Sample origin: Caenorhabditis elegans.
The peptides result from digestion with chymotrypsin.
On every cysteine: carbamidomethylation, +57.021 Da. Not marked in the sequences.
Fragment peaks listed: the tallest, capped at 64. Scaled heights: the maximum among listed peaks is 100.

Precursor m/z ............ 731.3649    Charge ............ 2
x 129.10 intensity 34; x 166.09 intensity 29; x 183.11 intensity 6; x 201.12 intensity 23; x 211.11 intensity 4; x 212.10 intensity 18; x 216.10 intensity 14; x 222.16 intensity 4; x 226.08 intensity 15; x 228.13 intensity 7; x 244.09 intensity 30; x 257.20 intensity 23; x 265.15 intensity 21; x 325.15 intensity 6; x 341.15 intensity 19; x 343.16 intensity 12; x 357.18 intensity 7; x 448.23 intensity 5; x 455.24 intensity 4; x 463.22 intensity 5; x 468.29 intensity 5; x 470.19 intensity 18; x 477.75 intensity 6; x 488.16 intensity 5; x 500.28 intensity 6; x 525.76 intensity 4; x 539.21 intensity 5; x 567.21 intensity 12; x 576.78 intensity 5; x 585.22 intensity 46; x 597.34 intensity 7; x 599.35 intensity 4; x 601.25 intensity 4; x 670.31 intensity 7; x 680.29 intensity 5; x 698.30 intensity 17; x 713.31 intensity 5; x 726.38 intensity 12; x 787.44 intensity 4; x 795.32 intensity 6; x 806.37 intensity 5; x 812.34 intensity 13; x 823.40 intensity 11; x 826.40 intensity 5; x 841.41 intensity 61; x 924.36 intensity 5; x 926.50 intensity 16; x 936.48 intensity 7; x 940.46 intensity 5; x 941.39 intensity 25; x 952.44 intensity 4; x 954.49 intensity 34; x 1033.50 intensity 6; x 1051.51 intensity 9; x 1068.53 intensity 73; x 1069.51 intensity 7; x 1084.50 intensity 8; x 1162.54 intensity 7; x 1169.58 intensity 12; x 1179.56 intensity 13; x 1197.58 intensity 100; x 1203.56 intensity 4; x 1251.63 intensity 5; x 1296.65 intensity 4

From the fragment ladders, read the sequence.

The precursor appears at m/z 731.3649 with charge 2+; its neutral mass is 1460.715 Da.

Starting from a proton (1.007), the b series reads from the N-terminus:
b2 257.20: +256.19 = a gap consistent with K + K
b4 468.29: +211.09 = a gap that may be N + P (this step gives no order)
b5 597.34: +129.05 = E
b6 726.38: +129.04 = E
b7 841.41: +115.03 = D
b8 954.49: +113.08 = L/I
b9 1068.53: +114.04 = N
b10 1197.58: +129.05 = E
b11 1296.65: +99.07 = V
Going from the last b ion to the whole peptide (MH+ minus water): 147.06 = F

These steps get as far as (256.19 Da)(211.09 Da)EEDLNEVF, leaving the gaps open. L is written for L/I.

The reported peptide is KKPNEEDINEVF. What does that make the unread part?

Gap 256.19 -> KK (256.190)
Gap 211.09 -> PN (211.096)
The whole peptide comes to 1460.715 Da, against 1460.715 measured.

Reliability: 99%
Fragment ions:
166.09  y(1)
265.15  y(2)
257.20  b(2)
468.29  b(4)
597.34  b(5)
726.38  b(6)
841.41  b(7)
954.49  b(8)
477.75  b(8) 2+
1068.53  b(9)
1197.58  b(10)
1296.65  b(11)
823.40  b(7)-H2O
936.48  b(8)-H2O
1051.51  b(9)-NH3
525.76  b(9)-H2O 2+
1179.56  b(10)-H2O
926.50  a(8)
1169.58  a(10)
212.10  int. PN
216.10  int. NE-CO
226.08  int. NE-H2O
228.13  int. IN
244.09  int. NE
341.15  int. PNE
343.16  int. DIN
357.18  int. INE
470.19  int. PNEE
488.16  int. NEED
585.22  int. PNEED
698.30  int. PNEEDI